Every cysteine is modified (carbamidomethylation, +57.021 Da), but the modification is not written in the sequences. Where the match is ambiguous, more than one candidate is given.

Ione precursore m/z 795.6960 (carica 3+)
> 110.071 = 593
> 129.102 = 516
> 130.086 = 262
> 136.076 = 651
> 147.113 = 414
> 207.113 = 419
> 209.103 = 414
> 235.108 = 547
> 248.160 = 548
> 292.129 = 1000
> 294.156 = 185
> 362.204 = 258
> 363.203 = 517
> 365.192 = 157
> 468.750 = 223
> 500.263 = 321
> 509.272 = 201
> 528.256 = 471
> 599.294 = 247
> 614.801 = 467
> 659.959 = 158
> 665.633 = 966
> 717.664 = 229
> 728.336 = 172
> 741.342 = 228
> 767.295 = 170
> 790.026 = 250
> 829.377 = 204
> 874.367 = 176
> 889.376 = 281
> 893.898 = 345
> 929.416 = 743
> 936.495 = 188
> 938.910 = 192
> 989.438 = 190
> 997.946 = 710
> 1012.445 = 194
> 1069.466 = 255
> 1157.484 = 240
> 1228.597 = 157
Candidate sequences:
#1 YAGVHAENAEDYEGRDVFNTK (confidence 99%)
Modifications: none
Molecular formula: C103H149N29O37
Monoisotopic mass: 2384.0669 Da
Intensity explained: 86%
Backbone bonds with an ion: 14 of 20
Order taken from the database: N8-D11, Y12-E13, G14-D16
Explained peaks:
- 110.071: immonium H
- 129.102: y1-H2O
- 130.086: y1-NH3
- 136.076: immonium Y
- 147.113: y1
- 207.113: a2
- 209.103: internal-HA
- 235.108: b2
- 248.160: y2
- 292.129: b3
- 294.156: internal-GVH
- 362.204: y3
- 365.192: internal-AGVH
- 468.750: y8(2+)
- 500.263: a5
- 509.272: y4
- 528.256: b5
- 599.294: b6
- 614.801: y10(2+)
- 717.664: y19(3+)
- 728.336: b7
- 741.342: y20(3+)
- 790.026: prec-NH3(3+)
- 829.377: y14(2+)
- 889.376: b16(2+)
- 893.898: y15(2+)
- 929.416: y16(2+)
- 936.495: y8
- 938.910: b17(2+)
- 989.438: y17-NH3(2+)
- 997.946: y17(2+)
- 1012.445: b18(2+)
- 1069.466: b19(2+)
- 1157.484: b11
- 1228.597: y10

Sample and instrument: Sample details: run type: standard. Fragment ions were generated by HCD. Sample: chemically synthesised peptides.